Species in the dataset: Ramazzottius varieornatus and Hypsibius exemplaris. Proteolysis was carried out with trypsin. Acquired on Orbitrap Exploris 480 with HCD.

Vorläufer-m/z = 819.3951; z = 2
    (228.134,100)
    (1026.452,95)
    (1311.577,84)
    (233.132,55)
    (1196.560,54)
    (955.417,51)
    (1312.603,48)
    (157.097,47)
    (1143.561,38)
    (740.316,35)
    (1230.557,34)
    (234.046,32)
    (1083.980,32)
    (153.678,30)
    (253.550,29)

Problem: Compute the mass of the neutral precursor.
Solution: The value is 1636.776 Da, the product of (m/z − 1.00728) and 2.

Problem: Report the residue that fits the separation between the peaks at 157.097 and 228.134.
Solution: gap=71.037; residue=alanine (A); residue mass=71.037

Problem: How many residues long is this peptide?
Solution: Its length is 15 residues.

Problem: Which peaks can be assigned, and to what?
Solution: 955.417 y7; 1026.452 y8 +A; 1196.560 y10 +GL; 1311.577 y11 +D; 157.097 b2 +VG; 228.134 b3 +A

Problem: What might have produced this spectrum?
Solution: VGAVDGLASQWDYEK
Confidence: 99%